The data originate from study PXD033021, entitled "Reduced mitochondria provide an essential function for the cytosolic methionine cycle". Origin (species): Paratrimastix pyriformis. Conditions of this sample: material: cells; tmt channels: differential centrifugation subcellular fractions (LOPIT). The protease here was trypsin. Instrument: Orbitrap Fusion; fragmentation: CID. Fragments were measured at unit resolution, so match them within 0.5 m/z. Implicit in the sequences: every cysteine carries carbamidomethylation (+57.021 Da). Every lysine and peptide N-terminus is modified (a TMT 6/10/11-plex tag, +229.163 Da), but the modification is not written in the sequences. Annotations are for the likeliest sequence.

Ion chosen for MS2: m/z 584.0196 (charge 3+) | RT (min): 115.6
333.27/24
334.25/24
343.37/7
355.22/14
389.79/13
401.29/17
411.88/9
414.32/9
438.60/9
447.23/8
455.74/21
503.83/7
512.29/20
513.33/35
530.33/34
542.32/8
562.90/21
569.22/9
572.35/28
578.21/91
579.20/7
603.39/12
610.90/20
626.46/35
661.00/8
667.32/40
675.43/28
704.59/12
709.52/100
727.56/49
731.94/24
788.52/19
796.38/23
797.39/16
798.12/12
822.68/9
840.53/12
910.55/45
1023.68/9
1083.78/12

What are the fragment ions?
709.52 = b(5)-H2O | 578.21 = p-H2O+++ | 727.56 = b(5) | 910.55 = y(7) | 667.32 = y(5) | 626.46 = b(4) | 513.33 = b(3) | 530.33 = y(4) | 675.43 = b(10)++ | 334.25 = y(5)++ | 731.94 = b(11)++ | 796.38 = y(6) | 455.74 = y(7)++ | 562.90 = y(9)++ | 512.29 = y(8)++ or y(4)-H2O | 788.52 = b(12)++ | 401.29 = y(3) | 389.79 = y(6)-H2O++ | 1083.78 = b(8) | 840.53 = b(6) | 704.59 = y(12)++ | 411.88 = b(6)-H2O++ | 1023.68 = y(8) | 414.32 = b(2) | 542.32 = b(8)++ | 343.37 = b(1)

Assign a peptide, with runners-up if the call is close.
LAVLTLNEHELLR 99%